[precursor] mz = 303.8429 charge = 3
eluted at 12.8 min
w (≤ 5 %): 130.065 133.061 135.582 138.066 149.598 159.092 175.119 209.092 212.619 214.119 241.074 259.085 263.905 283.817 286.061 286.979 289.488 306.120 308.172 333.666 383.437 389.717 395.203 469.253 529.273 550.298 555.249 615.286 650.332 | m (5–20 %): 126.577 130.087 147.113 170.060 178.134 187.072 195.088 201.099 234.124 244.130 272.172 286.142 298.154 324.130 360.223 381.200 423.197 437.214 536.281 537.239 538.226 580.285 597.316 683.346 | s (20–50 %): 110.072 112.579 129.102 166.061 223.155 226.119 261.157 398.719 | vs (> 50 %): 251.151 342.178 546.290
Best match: ILHGEVNK
Certainty: 99%
Elemental formula: C40H68N12O12
Error: -1.2 ppm
Organism: Homo sapiens
Precursor neutral mass: 908.507 Da
Stretches of unproven order: G4-E5
Peak labels:
- y1, 147.113
- y2, 261.157
- y3, 360.223
- y5, 546.290
- y6, 683.346
- y6(2+), 342.178
- y7(2+), 398.719
- b5, 550.298
- y1-H2O, 129.102
- y1-NH3, 130.087
- y2-NH3, 244.130
- y6-NH3(2+), 333.666
- y7-H2O(2+), 389.717
- int. GE, 187.072
- int. HG, 195.088
- int. VN, 214.119
- int. LH-CO, 223.155
- int. LH, 251.151
- int. GEV, 286.142
- int. HGE-H2O, 306.120
- int. LHG, 308.172
- int. HGE, 324.130
- int. HGEV, 423.197
- int. LHGE, 437.214
- Imm-H, 110.072

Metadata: The sample was obtained from Homo sapiens. Enzyme used for proteolysis: trypsin. The data were collected using HCD fragmentation.